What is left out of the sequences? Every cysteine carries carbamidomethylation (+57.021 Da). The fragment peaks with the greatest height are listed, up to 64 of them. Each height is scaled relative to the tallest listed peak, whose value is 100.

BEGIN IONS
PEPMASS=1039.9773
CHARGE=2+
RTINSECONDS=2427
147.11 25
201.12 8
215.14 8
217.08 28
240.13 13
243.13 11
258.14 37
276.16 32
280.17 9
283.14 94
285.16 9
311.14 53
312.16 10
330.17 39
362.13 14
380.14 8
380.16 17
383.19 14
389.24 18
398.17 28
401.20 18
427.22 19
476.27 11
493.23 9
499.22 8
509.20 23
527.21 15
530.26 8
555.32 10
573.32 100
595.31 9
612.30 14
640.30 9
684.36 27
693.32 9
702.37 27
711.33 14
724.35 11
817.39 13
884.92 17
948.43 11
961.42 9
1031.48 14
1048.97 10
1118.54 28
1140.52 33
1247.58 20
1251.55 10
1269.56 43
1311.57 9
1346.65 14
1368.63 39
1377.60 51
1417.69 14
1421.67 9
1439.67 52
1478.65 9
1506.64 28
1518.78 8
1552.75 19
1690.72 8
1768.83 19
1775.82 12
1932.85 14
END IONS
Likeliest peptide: FYSELAVEGLMDEPSLEK plus a sodium ion in place of a proton (+21.982 Da), site not determined
Certainty: strong, 90%
Species: Acetivibrio thermocellus
Identified fragments: {"147.11": "y1", "276.16": "y2", "389.24": "y3", "476.27": "y4", "573.32": "y5", "702.37": "y6", "817.39": "y7", "948.43": "y8", "1118.54": "y10", "1269.56": "y11", "1368.63": "y12", "1439.67": "y13", "1552.75": "y14", "1768.83": "y16", "884.92": "y16²⁺", "311.14": "b2", "398.17": "b3", "527.21": "b4", "640.30": "b5", "711.33": "b6", "961.42": "b8", "1377.60": "b12", "1506.64": "b13", "1690.72": "b15", "1932.85": "b17", "258.14": "y2-H2O", "555.32": "y5-H2O", "684.36": "y6-H2O", "1251.55": "y11-H2O", "1421.67": "y13-H2O", "380.16": "b3-H2O", "509.20": "b4-H2O", "693.32": "b6-H2O", "283.14": "a2", "499.22": "a4", "612.30": "a5", "1478.65": "a13", "1031.48": "precursor-NH3²⁺", "201.12": "int SL", "215.14": "int EL-CO", "217.08": "int SE", "243.13": "int EL", "312.16": "int SEL-H2O", "330.17": "int SEL", "362.13": "int YSE-H2O", "380.14": "int YSE", "401.20": "int SELA", "427.22": "int EPSL", "493.23": "int YSEL"}

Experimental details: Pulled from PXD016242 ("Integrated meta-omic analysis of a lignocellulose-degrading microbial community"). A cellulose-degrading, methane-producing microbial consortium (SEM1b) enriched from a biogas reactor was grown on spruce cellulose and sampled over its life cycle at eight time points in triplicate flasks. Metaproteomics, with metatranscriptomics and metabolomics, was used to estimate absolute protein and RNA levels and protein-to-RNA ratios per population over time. Sample details: organism: SEM1b microbial consortium (Ruminiclostridium thermocellum, Coprothermobacter proteolyticus, Methanothermobacter thermautotrophicus and others); material: cells from culture; medium: spruce cellulose medium; time: 18 h. Peptides were generated by digestion with trypsin. Mass spectrometer: Q Exactive. Fragmentation method: HCD.